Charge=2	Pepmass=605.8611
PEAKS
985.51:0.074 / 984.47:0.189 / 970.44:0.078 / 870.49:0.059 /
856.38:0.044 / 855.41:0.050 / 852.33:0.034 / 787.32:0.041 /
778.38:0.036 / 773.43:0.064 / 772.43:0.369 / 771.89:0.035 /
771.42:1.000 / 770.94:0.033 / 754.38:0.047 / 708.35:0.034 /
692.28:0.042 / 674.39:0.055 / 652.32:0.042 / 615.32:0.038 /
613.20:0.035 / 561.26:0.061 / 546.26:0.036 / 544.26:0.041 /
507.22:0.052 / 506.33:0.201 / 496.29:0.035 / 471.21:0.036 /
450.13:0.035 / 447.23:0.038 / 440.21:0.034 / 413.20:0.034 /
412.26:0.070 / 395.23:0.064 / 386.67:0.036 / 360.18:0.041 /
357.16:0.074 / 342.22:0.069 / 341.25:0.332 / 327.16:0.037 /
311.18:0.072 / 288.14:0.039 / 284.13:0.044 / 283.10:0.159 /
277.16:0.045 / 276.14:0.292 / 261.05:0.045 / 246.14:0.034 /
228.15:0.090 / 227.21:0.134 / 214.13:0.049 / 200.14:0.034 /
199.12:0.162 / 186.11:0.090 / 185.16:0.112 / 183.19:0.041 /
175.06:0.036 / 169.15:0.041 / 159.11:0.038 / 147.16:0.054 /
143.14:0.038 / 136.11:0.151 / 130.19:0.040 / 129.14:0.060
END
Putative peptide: ILNVPILGDTR [99%]
PTMs: none | Formula: C54H95N15O16 | Theoretical neutral mass: 1209.7081 Da | Mass error: -0.4 ppm | Intensity explained: 46% | Cleavages seen: 7 of 10 | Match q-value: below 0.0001 | Species: Trichodesmium erythraeum | Precursor neutral mass: 1209.708 Da | Order taken from the database: L7-D9
Peak identities: y1 at 175.06, a2 at 199.12, b2 at 227.21, y2 at 276.14, b3 at 341.25, a4 at 412.26, b4 at 440.21, y5-17 at 544.26, y5 at 561.26, y6 at 674.39, y7-17 at 754.38, y7 at 771.42, y8 at 870.49, y9 at 984.47, y9 13C at 985.51

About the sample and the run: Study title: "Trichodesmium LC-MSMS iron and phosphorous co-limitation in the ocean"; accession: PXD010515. The sample material stems from Trichodesmium erythraeum IMS101. The digesting enzyme was trypsin. These spectra were measured on Orbitrap Fusion. Fragment m/z values are accurate only to about 0.5.